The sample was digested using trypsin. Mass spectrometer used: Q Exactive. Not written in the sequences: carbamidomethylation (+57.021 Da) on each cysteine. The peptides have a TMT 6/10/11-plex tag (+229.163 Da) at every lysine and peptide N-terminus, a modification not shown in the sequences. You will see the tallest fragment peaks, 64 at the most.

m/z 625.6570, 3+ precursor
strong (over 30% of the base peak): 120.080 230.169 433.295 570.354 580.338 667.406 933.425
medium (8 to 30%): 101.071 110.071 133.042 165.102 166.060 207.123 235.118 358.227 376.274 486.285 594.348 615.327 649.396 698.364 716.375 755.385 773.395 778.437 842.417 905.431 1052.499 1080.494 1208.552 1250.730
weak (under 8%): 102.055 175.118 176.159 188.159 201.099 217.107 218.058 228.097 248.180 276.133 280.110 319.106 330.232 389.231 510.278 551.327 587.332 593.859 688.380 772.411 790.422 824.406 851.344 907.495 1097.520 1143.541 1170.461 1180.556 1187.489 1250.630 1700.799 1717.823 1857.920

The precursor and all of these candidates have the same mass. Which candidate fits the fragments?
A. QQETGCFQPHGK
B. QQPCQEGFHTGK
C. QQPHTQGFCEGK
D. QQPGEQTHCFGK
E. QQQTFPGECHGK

Candidate A. Counting the matched b and y ions gives 12 for A, 4 for B, 4 for C, 4 for D and 5 for E.

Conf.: 99%
Fragment assignments: 101.071 immonium Q, 102.055 immonium E, 110.071 immonium H, 120.080 immonium F, 133.042 immonium C(cam), 207.123 int(PH-CO), 218.058 int(GC), 230.169 whole tag, 235.118 int(PH), 276.133 int(FQ), 319.106 int(TGC), 330.232 a1, 358.227 b1, 376.274 y1, 433.295 y2, 486.285 b2, 570.354 y3, 587.332 a3, 615.327 b3, 649.396 y4-H2O, 667.406 y4, 688.380 a4, 698.364 b4-H2O, 716.375 b4, 755.385 b5-H2O, 773.395 b5, 778.437 y5-NH3, 905.431 a6, 933.425 b6, 1052.499 a7, 1080.494 b7, 1180.556 a8, 1208.552 b8